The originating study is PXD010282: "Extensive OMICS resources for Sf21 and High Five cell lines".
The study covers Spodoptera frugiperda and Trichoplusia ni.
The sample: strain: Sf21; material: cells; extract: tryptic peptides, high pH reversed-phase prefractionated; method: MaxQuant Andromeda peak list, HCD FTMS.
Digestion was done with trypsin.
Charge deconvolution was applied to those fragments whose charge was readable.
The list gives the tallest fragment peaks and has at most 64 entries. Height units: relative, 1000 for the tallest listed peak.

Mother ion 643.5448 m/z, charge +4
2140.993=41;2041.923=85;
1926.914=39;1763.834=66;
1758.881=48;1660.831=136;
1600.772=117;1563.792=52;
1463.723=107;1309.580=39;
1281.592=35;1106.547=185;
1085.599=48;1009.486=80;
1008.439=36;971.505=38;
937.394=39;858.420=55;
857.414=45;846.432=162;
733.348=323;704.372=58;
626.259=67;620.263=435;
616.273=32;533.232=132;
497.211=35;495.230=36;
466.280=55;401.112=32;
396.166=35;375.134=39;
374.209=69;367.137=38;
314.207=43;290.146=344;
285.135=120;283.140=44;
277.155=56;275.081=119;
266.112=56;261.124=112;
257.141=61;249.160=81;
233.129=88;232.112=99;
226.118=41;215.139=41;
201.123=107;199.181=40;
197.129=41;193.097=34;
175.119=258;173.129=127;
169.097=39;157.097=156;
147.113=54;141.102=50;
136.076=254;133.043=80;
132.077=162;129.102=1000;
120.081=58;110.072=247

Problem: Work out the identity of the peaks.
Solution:
175.119 → y1 +R
290.146 → y2 +D
533.232 → y5 +GAD
620.263 → y6 +S
733.348 → y7 +I
846.432 → y8 +L
1009.486 → y9 +Y
1106.547 → y10 +P
1463.723 → y14
1600.772 → y15 +H
1763.834 → y16 +Y
1926.914 → y17 +Y
2041.923 → y18 +D
2140.993 → y19 +V
157.097 → b2 +GV
129.102 → a2
173.129 → int IS-CO
201.123 → int IS
233.129 → int PY-CO
249.160 → int YL-CO
261.124 → int PY
275.081 → int NC[+57.0215]
277.155 → int YL
314.207 → int LIS
367.137 → int HGGD
374.209 → int PYL
375.134 → int C[+57.0215]VD
110.072 → H immonium
133.043 → C(cam) immonium
136.076 → Y immonium

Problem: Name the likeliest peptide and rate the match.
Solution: GVNC[+57.0215]VDYYHGGDKPYLISGADDR
Confidence: almost certain

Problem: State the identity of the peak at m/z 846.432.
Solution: You are looking at y8 at m/z 846.432, which corresponds to the last 8 residues (LISGADDR), charge 1+.

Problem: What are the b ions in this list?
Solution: b2.

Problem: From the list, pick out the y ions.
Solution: y1, y2, y5, y6, y7, y8, y9, y10, y14, y15, y16, y17, y18 and y19.

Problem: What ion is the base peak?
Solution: m/z 129.102 represents a2, namely the first 2 residues (GV), charge 1+, minus CO.